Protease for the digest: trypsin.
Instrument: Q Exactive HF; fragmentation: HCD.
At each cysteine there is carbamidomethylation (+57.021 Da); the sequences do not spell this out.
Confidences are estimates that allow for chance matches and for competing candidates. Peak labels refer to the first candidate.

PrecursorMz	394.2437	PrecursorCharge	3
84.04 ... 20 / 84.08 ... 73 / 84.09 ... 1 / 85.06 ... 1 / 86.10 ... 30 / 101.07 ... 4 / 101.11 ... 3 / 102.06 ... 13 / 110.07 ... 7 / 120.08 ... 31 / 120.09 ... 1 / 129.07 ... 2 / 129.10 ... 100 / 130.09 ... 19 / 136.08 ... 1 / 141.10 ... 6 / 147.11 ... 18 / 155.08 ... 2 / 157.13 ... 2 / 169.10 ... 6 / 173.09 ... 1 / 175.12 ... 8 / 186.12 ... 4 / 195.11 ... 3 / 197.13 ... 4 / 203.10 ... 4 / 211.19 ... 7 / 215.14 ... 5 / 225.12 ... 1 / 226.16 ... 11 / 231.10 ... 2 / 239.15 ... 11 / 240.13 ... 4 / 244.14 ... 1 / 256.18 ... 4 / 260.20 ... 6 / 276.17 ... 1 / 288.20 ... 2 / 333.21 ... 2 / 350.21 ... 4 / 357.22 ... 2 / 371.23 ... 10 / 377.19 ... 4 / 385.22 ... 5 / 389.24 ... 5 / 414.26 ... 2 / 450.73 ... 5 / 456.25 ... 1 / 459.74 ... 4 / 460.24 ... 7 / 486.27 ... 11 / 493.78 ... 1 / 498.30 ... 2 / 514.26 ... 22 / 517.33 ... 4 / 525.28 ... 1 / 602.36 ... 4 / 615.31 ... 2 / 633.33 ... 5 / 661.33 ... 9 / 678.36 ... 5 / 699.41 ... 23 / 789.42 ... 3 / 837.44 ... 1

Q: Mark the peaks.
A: 175.12 [y1] | 288.20 [y2] | 602.36 [y6] | 699.41 [y7] | 350.21 [y7++] | 414.26 [y8++] | 498.30 [y10++] | 186.12 [b2] | 357.22 [y3-H2O] | 169.10 [b2-NH3] | 239.15 [b3-H2O] | 240.13 [b3-NH3] | 120.08 [b3-H2O++] | 84.08 [imm. K-NH3] | 86.10 [imm. L/I] | 101.11 [imm. K]

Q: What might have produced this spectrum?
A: GKAPKPGGLSLR (prob. 0.99)
Probably co-isolated: VREEFKELK [z=3] - 147.11 [y1] | 256.18 [b2] | 260.20 [y2] | 385.22 [b3] | 389.24 [y3] | 514.26 [b4] | 517.33 [y4] | 661.33 [b5] | 789.42 [b6]